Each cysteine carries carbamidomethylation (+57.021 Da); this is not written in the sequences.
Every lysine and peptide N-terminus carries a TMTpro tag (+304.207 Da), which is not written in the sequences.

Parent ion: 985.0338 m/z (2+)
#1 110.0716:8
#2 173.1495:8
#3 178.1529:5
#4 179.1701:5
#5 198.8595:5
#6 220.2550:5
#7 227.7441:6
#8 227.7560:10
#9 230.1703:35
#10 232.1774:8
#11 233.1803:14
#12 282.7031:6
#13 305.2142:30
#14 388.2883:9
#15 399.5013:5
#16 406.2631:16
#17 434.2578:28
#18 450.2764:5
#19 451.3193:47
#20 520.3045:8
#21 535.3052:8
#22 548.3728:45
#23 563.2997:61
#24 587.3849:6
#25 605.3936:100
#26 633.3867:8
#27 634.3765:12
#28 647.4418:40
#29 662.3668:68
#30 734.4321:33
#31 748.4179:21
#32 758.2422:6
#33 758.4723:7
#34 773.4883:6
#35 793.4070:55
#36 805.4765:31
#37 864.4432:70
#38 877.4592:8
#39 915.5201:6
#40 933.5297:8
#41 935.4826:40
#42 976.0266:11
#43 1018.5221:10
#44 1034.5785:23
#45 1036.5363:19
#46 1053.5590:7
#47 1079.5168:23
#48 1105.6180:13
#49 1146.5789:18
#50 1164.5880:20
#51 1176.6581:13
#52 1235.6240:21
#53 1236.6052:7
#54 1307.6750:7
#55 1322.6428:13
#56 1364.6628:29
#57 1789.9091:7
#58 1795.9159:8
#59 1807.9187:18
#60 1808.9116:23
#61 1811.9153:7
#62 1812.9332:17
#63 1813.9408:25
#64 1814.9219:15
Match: EEVMAATQAEGPK - confident
Elemental formula: C72[13C]14H143N17[15N]4O28S | Calculated monoisotopic mass: 1968.0483 Da | Error: +2.4 ppm | Cleavages seen: 12 of 12 | Source protein: Peptidylprolyl isomerase domain and WD repeat-containing protein 1 (PPWD1, Q96BP3) | Residues: 476-488 | Organism: Homo sapiens | Precursor neutral mass: 1968.053 Da
Ions assigned: 605.39 [y3], 864.44 [b5], 662.37 [b3], 563.30 [b2], 793.41 [b4], 451.32 [y1], 548.37 [y2], 935.48 [b6], 734.43 [y4], 805.48 [y5], 305.21 [intact tag], 1364.66 [b10], 434.26 [b1], 1034.58 [y7], 1235.62 [b9], 1164.59 [b8], 1036.54 [b7], 1146.58 [b8-H2O], 406.26 [a1], 1105.62 [y8], 1176.66 [y9], 634.38 [a3], 976.03 [p-H2O 2+], 1018.52 [b7-H2O], 933.53 [y6], 535.31 [a2], 915.52 [y6-H2O], 587.38 [y3-H2O]

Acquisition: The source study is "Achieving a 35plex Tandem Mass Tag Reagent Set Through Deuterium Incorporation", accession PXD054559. The sample comes from Homo sapiens. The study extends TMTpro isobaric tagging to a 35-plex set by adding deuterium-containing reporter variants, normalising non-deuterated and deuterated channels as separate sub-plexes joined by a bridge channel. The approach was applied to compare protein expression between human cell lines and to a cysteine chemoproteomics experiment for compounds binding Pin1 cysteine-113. Conditions of this sample: material: cells. Digest: trypsin. Fragmentation used: HCD.